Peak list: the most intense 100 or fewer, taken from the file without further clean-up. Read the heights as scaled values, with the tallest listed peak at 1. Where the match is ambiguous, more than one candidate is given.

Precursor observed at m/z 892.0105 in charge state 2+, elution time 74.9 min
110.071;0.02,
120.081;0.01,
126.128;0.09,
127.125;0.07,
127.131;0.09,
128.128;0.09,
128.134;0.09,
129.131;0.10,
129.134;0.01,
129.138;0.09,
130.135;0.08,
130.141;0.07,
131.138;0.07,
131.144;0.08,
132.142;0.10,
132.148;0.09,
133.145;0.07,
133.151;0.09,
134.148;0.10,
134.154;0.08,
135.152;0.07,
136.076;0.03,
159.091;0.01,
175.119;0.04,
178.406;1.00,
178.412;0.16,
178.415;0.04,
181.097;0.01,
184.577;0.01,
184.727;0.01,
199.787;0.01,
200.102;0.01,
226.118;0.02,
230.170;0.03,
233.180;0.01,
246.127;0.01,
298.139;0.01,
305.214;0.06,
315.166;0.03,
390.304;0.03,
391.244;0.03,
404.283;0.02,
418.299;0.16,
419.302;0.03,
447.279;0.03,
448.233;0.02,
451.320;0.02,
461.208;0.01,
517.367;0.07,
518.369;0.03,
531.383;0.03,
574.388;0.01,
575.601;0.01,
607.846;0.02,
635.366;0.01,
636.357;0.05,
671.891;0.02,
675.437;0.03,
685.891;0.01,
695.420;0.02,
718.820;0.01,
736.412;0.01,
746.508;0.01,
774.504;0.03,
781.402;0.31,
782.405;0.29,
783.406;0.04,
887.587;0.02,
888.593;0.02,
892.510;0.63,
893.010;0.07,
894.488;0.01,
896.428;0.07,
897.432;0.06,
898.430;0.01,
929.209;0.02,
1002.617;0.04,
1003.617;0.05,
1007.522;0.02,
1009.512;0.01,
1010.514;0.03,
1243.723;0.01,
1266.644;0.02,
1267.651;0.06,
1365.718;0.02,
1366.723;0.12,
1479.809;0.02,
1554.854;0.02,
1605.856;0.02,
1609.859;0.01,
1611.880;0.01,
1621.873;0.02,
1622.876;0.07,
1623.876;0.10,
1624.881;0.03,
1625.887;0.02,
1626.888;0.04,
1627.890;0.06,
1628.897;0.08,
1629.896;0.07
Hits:
* (tmtpro)-LVGTVLN(deam)GYLC(cam)LR - confident, 99%
PTMs: a TMTpro tag on the N-terminus, deamidation on N7 and carbamidomethylation on C11
Monoisotopic mass: 1782.0034 Da
Bonds covered: 9 of 12
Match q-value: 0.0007
From protein: E3 ubiquitin-protein ligase UBR4 (UBR4, Q5T4S7)
Residues: 4262-4274
Protein's organism: Homo sapiens
Neutral mass: 1782.006 Da
Order not fixed by the main ion series: G8-L10, C11-L12
Assigned peaks: y1 = 175.119, y3 = 448.233, y6 = 781.402, y7 = 896.428, y8 = 1009.512, y11 = 1266.644, y12 = 1365.718, b1 = 418.299, b2 = 517.367, b3 = 574.388, b4 = 675.437, b5 = 774.504, b6 = 887.587, b7 = 1002.617, a1 = 390.304, a5 = 746.508, Y immonium = 136.076, whole tag = 305.214, reporter ion = 126.128, reporter ion = 127.125, reporter ion = 127.131, reporter ion = 128.128, reporter ion = 128.134, reporter ion = 129.131, reporter ion = 129.134, reporter ion = 129.138, reporter ion = 130.135, reporter ion = 130.141, reporter ion = 131.138, reporter ion = 131.144, reporter ion = 132.142, reporter ion = 132.148, reporter ion = 133.145, reporter ion = 133.151, reporter ion = 134.148, reporter ion = 134.154, reporter ion = 135.152, b1 isotope = 419.302, b2 isotope = 518.369, y6 isotope = 782.405, y6 2nd isotope = 783.406, b6 isotope = 888.593, y7 isotope = 897.432, y7 2nd isotope = 898.430, b7 isotope = 1003.617

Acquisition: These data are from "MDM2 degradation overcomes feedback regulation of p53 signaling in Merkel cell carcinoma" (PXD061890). Source species: Homo sapiens. Enzymatic digestion was performed using trypsin. Fragment spectra were generated by HCD and measured on Orbitrap Fusion Lumos.